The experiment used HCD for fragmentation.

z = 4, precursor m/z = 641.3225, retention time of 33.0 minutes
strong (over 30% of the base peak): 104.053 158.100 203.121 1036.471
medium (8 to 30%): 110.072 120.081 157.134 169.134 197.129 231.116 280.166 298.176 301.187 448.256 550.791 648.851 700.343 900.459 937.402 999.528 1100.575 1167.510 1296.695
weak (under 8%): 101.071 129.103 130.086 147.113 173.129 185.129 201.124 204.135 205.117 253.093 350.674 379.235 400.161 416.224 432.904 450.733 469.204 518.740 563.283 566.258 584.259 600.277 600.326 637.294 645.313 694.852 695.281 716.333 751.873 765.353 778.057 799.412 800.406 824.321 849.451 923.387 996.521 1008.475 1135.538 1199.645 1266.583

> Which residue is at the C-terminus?
Lysine (K).

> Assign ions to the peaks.
147.11 (y1), 204.14 (y2), 301.19 (y3), 448.26 (y4), 563.28 (y5), 700.34 (y6), 350.67 (y6^2), 799.41 (y7), 900.46 (y8), 450.73 (y8^2), 999.53 (y9), 1100.58 (y10), 550.79 (y10^2), 1199.65 (y11), 600.33 (y11^2), 1296.70 (y12), 648.85 (y12^2), 432.90 (y12^3), 778.06 (y22^3), 231.12 (b2), 1167.51 (b11), 584.26 (b11^2), 1266.58 (b12), 129.10 (y1-H2O), 130.09 (y1-NH3), 203.12 (a2), 169.13 (int(VP-CO)), 173.13 (int(VT-CO)), 197.13 (int(VP)), 201.12 (int(VT)), 253.09 (int(HD)), 280.17 (int(PVT-H2O)), 298.18 (int(PVT)), 400.16 (int(HDF)), 101.07 (immonium Q), 104.05 (immonium M), 110.07 (immonium H), 120.08 (immonium F)

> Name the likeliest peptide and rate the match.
{"MVLEAHDAQGDVPVTVTVHDFPGK": "99%"}

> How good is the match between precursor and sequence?
Using the theoretical m/z of 641.3219, one obtains an error of +1.0 ppm.

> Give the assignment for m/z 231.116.
At m/z 231.116 the ion is b2, which denotes the first 2 residues (MV), charge 1+.